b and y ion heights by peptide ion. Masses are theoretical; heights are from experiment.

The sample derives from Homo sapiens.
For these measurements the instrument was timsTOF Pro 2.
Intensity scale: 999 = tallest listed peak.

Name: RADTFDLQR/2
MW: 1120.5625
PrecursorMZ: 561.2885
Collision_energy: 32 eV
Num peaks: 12
343.172 381 b(3)
416.262 855 y(3)
444.220 292 b(4)
531.289 422 y(4)
591.289 311 b(5)
678.357 418 y(5)
706.315 936 b(6)
779.405 999 y(6)
819.400 540 b(7)
894.432 263 y(7)
947.458 440 b(8)
965.469 226 y(8)

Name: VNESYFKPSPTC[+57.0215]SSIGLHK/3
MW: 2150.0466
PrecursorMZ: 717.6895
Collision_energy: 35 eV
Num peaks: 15
343.161 417 b(3)
430.193 354 b(4)
454.277 525 y(4)
550.282 626 y(10)²⁺
567.361 563 y(5)
593.257 316 b(5)
706.372 759 y(13)²⁺
741.425 291 y(7)
901.456 683 y(8)
934.448 430 b(17)²⁺
969.475 999 y(17)²⁺
1002.504 480 y(9)
1026.496 436 y(18)²⁺
1186.589 424 y(11)
1283.641 209 y(12)

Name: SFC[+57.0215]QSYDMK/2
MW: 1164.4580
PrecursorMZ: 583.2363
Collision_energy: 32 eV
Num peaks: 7
393.180 710 y(3)
395.138 875 b(3)
556.244 979 y(4)
643.276 696 y(5)
771.334 999 y(6)
888.319 586 b(7)
931.365 220 y(7)

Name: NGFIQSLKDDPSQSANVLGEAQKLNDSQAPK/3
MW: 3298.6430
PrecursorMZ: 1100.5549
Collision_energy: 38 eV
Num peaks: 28
530.293 459 y(5)
560.283 512 b(5)
645.320 999 y(6)
647.315 594 b(6)
693.355 560 y(13)²⁺
749.897 898 y(14)²⁺
759.365 492 y(7)
851.905 521 b(16)²⁺
872.447 439 y(8)
888.494 328 b(8)
901.439 323 b(17)²⁺
1000.542 410 y(9)
1003.521 352 b(9)
1086.532 632 b(21)²⁺
1091.559 627 y(21)²⁺
1118.548 627 b(10)
1199.638 314 y(11)
1206.585 454 y(23)²⁺
1270.633 507 y(24)²⁺
1271.151 92 b(24)²⁺
1302.632 488 b(12)
1328.680 478 y(12)
1370.691 251 y(26)²⁺
1385.686 386 b(26)²⁺
1385.702 657 y(13)
1491.262 762 y(28)²⁺
1498.786 632 y(14)
1528.750 357 b(29)²⁺